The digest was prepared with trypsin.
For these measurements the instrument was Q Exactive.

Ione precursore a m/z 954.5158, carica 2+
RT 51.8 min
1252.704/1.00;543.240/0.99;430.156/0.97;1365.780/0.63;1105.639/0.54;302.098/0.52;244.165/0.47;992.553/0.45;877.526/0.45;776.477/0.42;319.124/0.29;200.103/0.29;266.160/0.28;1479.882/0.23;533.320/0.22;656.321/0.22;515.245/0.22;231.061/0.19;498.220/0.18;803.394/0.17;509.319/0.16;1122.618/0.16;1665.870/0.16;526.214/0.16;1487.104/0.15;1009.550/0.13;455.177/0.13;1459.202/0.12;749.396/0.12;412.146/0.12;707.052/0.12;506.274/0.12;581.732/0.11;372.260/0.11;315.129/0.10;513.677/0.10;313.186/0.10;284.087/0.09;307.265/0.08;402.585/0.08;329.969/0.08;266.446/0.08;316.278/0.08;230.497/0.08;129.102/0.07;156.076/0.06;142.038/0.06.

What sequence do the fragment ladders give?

The precursor m/z of 954.5158 at charge 2+ translates to a neutral mass of 1907.017 Da.

Reading from the C-terminal end, the y series starts at water plus a proton (19.018):
y2 244.165: +225.147 = a gap, perhaps K + P
y3 372.260: +128.095 = K
y4 509.319: +137.059 = H
y? 776.477: +267.158 = a gap that this step does not resolve
y? 877.526: +101.049 = T
y? 992.553: +115.027 = D
y? 1105.639: +113.086 = L/I
y? 1252.704: +147.065 = F
y? 1365.780: +113.076 = L/I
Intact peptide (MH+) less the final y ion: 542.24 = a gap that this step does not resolve

b ladder, read from the N-terminal end, beginning with a proton (1.007):
b2 231.061: +230.054 = maybe D + D
b3 302.098: +71.037 = A
b4 430.156: +128.058 = Q
b5 543.240: +113.084 = L/I
b6 656.321: +113.081 = L/I
b7 803.394: +147.073 = F

Putting the steps together: <230.054>AQLLFLDT<267.158>HK<225.147>. This is not a full sequence. L = Leu or Ile.

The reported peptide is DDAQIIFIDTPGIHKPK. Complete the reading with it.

DD weighs 230.054, for the gap of 230.054.
PGI weighs 267.158, for the gap of 267.158.
PK weighs 225.148, for the gap of 225.147.
Whole peptide: calculated 1907.015 Da, measured 1907.017.

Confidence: 99%
Annotated peaks:
mz,ion
129.102,y1-H2O
200.103,int(AQ)
231.061,b2
244.165,y2
266.160,int(HK)
284.087,b3-H2O
302.098,b3
313.186,int(AQI)
315.129,int(DAQ)
372.260,y3
412.146,b4-H2O
430.156,b4
509.319,y4
515.245,a5
526.214,b5-NH3
533.320,int(PGIHK)
543.240,b5
656.321,b6
776.477,y7
803.394,b7
877.526,y8
992.553,y9
1105.639,y10
1252.704,y11
1365.780,y12